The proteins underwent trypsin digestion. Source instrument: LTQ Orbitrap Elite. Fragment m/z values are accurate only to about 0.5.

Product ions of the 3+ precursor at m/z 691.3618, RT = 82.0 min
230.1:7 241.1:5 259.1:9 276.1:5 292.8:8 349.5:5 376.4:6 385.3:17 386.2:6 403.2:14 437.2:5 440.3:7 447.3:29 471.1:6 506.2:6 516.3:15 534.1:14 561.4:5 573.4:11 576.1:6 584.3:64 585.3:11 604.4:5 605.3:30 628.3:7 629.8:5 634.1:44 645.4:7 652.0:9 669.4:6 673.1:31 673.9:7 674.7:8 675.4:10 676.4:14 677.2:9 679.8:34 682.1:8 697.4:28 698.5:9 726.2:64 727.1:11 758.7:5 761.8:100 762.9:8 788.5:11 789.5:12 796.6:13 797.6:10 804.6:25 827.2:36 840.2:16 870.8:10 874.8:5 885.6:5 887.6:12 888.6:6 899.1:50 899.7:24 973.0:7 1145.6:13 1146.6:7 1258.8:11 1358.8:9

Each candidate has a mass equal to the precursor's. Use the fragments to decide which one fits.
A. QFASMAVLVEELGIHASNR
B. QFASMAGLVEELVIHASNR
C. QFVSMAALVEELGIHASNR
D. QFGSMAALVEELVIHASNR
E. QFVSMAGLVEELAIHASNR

Answer D: QFGSMAALVEELVIHASNR. b and y ions with a match: 10 for A, 11 for B, 10 for C, 15 for D and 11 for E.

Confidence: 90%
Peaks accounted for:
* 259.1 = b2-17
* 276.1 = b2
* 292.8 = y5^2
* 349.5 = y6^2
* 376.4 = y3
* 403.2 = b4-17
* 447.3 = y4
* 534.1 = b5-17
* 573.4 = b11-18^2
* 584.3 = y5
* 585.3 = y5 13C
* 605.3 = b6-17
* 629.8 = b12-18^2
* 634.1 = y11^2
* 675.4 = b7-18
* 676.4 = b7-17
* 679.8 = b13-18^2
* 697.4 = y6
* 698.5 = y6 13C
* 726.2 = y13^2
* 761.8 = y14^2
* 788.5 = b8-18
* 789.5 = b8-17
* 796.6 = y7
* 804.6 = b15-18^2
* 827.2 = y15^2
* 840.2 = b16-18^2
* 870.8 = y16^2
* 887.6 = b9-18
* 888.6 = b9-18 13C
* 899.1 = y17^2
* 1145.6 = b11-18
* 1146.6 = b11-18 13C